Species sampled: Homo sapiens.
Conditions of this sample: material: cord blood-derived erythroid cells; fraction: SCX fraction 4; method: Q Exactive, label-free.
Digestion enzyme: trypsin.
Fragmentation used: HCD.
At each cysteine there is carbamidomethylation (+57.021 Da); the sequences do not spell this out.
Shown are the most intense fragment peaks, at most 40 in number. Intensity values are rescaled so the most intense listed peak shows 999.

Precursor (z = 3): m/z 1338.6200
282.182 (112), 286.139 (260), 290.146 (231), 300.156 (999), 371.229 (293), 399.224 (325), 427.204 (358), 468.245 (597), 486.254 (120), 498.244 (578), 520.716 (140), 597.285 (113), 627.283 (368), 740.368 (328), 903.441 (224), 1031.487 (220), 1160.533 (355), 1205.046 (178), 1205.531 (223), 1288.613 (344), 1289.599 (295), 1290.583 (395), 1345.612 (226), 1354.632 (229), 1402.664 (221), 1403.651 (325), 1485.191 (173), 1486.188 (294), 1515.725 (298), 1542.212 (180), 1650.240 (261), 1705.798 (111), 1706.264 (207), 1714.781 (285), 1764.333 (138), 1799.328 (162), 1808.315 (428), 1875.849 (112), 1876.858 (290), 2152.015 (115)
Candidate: LGEVSVESENYVQAVEEFQSCLNLQEQYLEAHDR selected as M+1 90%
Molecular formula: C172H262N46O63S | Calculated monoisotopic mass: 4011.8433 Da | Share of listed intensity explained: 80% | Protein match: Nuclear autoantigenic sperm protein (NASP, P49321) | Position in protein: 548-581 | Taxon: Homo sapiens
Assignments: 286.139: GEV internal | 290.146: y2+ | 300.156: b3+ | 371.229: a4+ | 399.224: b4+ | 427.204: y3+ | 468.245: b5-H2O+ | 486.254: b5+ | 498.244: y4+ | 627.283: y5+ | 740.368: y6+ | 903.441: y7+ | 1031.487: y8+ | 1160.533: y9+ | 1205.046: y19++ | 1288.613: y10+ | 1289.599: b12-NH3+ | 1345.612: y22-NH3++ | 1403.651: y23++ | 1485.191: y24++ | 1515.725: y12+ | 1542.212: y25++ | 1650.240: y27++ | 1705.798: y28-H2O++ | 1706.264: y28-NH3++ | 1714.781: y28++ | 1764.333: y29++ | 1799.328: y30-NH3++ | 1875.849: y15+ | 1876.858: y15+ M+1